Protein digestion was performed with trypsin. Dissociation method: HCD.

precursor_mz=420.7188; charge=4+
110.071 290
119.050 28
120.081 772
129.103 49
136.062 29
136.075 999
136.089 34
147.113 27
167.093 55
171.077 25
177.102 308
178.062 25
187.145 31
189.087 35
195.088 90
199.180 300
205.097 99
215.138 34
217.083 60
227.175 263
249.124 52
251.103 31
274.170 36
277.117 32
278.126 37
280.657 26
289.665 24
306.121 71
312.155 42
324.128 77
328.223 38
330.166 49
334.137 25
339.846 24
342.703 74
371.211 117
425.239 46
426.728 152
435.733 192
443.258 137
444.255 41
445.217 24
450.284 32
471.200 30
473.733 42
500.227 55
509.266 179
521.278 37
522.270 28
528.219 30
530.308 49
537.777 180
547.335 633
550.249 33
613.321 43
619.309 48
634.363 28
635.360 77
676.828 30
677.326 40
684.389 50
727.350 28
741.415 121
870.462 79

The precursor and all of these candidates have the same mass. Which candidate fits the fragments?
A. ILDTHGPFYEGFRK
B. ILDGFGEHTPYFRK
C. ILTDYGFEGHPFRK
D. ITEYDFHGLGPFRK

Option C: ILTDYGFEGHPFRK.

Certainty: high
Peak assignments: 110.07 H immonium | 120.08 F immonium | 129.10 y1-H2O | 136.08 Y immonium | 147.11 y1 | 167.09 int(GH-CO) | 177.10 int(GF-CO) | 187.15 int(LT-CO) | 189.09 int(TD-CO) | 195.09 int(GH) | 199.18 a2 | 205.10 int(GF) | 215.14 int(LT) | 217.08 int(TD) | 227.18 b2 | 249.12 int(FE-CO) | 274.17 y4^2 | 277.12 int(FE) | 306.12 int(EGH-H2O) | 312.16 int(LTD-H2O) | 324.13 int(EGH) | 328.22 b3 | 330.17 int(LTD) | 334.14 int(GFE) | 339.85 y8^3 | 342.70 y5^2 | 371.21 y6^2 | 425.24 b4-H2O | 426.73 y7-H2O^2 | 435.73 y7^2 | 450.28 y3 | 471.20 int(FEGH) | 509.27 y8^2 | 530.31 y4-NH3 | 537.78 y9^2 | 547.34 y4 | 619.31 y10^2 | 676.83 y11^2 | 677.33 y11^2 M+1 | 684.39 y5 | 727.35 y12^2 | 741.42 y6 | 870.46 y7